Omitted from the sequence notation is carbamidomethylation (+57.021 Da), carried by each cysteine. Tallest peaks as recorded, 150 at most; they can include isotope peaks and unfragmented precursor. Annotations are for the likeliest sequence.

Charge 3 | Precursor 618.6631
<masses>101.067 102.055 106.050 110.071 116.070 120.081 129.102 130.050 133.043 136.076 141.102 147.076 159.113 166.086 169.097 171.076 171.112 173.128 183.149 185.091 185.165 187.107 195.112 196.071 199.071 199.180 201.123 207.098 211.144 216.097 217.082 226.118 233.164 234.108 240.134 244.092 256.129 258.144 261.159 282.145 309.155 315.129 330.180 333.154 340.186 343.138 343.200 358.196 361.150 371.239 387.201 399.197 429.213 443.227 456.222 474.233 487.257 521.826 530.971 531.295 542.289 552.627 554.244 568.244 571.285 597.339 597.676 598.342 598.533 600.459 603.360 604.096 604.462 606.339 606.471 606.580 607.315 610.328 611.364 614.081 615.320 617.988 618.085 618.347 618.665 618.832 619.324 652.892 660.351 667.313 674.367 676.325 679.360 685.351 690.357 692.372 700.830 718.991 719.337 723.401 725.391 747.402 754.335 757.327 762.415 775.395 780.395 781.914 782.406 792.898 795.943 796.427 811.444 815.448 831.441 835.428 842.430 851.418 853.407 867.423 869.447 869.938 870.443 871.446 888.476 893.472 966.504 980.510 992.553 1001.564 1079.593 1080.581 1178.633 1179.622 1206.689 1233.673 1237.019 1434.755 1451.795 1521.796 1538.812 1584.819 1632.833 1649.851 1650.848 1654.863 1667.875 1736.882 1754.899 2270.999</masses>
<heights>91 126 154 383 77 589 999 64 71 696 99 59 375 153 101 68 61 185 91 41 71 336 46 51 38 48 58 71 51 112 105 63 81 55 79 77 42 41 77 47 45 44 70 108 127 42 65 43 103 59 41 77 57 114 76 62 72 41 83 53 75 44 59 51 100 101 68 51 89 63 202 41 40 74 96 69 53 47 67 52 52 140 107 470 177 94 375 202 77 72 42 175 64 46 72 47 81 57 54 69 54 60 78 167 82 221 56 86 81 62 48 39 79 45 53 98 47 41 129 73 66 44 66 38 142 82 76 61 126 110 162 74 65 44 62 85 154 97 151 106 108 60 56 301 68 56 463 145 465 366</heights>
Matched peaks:
| m/z | ion |
|---|---|
| 106.050 | y1 |
| 110.071 | imm. H |
| 159.113 | a2 |
| 169.097 | b2-H2O |
| 187.107 | b2 |
| 216.097 | y2-H2O |
| 217.082 | y2-NH3 |
| 234.108 | y2 |
| 256.129 | b3-H2O |
| 315.129 | int. DQA |
| 343.200 | int. VKD |
| 443.227 | int. KDQA |
| 531.295 | b11-H2O++ |
| 618.665 | p+++ |
| 676.325 | y6 |
| 725.391 | y13-NH3++ |
| 754.335 | b8 |
| 762.415 | y14++ |
| 775.395 | y7 |
| 781.914 | y15-H2O++ |
| 782.406 | y15-NH3++ |
| 853.407 | b9 |
| 869.447 | y17-NH3++ |
| 888.476 | y8 |
| 966.504 | b10 |
| 1001.564 | y9 |
| 1079.593 | b11 |
| 1178.633 | b12 |
| 1649.851 | y16-H2O |
| 1650.848 | y16-H2O isotope |
| 1667.875 | y16 |
| 1736.882 | y17-H2O |
| 1754.899 | y17 |
Peptide: VSSGGQHTVLLVKDQAQS (confident, 99%)
Chemical formula: C78H132N24O28; Calculated mass: 1852.9643 Da; Precursor error: +1.7 ppm; Intensity explained: 30%; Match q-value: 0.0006; From protein: Regulator of chromosome condensation (Rcc1, Q8VE37); Neutral mass: 1852.967 Da

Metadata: The analysed material came from Mus musculus. Recorded for this sample: extract: 80% acetonitrile supernatant, HLB solid phase extraction, reduced and alkylated peptides. Prep note: protease digestion skipped. MS/MS acquired on Q Exactive.